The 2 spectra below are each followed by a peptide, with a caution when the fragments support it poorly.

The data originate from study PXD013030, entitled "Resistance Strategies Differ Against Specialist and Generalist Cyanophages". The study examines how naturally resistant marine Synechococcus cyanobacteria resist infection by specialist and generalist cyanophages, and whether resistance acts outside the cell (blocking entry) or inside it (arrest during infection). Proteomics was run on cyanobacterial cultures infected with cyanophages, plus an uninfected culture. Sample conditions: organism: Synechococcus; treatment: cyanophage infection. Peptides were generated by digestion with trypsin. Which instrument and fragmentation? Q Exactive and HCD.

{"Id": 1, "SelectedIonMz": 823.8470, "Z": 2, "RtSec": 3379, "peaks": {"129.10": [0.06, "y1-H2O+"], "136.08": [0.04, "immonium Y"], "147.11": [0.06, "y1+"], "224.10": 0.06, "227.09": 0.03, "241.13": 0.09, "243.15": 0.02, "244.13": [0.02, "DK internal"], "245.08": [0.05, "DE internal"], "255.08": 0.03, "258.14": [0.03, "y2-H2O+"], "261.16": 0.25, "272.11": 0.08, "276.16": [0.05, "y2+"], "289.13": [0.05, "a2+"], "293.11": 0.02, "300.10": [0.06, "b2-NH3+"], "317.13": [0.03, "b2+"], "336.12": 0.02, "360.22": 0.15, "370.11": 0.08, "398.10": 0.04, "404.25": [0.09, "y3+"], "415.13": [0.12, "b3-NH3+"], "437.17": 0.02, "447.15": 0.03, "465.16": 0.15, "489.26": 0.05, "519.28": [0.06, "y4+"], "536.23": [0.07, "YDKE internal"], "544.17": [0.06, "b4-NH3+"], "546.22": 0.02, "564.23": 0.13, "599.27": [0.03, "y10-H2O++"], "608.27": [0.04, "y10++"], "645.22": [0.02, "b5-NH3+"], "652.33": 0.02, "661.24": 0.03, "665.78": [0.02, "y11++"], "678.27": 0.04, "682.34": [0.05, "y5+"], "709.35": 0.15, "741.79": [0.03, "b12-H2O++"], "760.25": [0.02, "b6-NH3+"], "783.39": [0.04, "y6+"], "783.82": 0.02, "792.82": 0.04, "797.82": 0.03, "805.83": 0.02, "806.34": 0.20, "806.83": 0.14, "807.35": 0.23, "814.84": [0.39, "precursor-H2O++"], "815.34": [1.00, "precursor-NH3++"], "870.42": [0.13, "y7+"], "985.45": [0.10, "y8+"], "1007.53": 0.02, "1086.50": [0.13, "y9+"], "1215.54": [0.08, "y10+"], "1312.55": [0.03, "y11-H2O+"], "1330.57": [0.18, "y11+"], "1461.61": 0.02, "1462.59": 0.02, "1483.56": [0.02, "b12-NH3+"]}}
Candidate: QM[Carbamidomethyl]DETDSTYDKEK
Confidence: 35%
Other candidates: [Carbamidomethyl]-QMDETDSTYDKEK (confidence 20%); other (confidence 45%)
The fragments leave the site open.

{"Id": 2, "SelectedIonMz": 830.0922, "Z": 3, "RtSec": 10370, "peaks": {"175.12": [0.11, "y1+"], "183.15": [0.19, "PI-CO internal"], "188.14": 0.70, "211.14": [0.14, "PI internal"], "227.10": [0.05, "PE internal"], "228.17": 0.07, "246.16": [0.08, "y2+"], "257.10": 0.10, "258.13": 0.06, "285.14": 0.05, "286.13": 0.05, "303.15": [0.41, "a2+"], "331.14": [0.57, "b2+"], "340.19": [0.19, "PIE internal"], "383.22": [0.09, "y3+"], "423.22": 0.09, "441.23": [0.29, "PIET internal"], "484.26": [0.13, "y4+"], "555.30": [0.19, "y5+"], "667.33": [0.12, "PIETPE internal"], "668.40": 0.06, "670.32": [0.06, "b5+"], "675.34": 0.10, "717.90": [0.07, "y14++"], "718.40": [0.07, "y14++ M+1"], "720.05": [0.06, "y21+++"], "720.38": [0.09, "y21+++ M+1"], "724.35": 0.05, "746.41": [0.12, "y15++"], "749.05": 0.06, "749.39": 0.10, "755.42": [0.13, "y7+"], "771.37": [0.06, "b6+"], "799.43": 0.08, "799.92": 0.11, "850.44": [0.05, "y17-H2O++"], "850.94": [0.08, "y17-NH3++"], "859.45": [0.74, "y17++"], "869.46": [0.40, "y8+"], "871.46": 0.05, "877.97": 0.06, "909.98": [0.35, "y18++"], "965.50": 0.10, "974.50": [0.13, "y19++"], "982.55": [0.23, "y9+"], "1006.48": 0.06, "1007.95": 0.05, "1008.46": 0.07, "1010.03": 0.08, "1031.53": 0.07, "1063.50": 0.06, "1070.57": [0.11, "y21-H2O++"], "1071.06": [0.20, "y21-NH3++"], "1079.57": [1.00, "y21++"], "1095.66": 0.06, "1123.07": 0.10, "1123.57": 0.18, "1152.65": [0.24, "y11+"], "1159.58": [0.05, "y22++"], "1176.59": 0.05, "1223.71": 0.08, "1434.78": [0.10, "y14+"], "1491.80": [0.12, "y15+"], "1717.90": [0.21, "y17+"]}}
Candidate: [Carbamidomethyl]-LC[Carbamidomethyl]PIETPEGPNAGLINSLATHAR
Confidence: 75%
Other candidates: other (confidence 25%)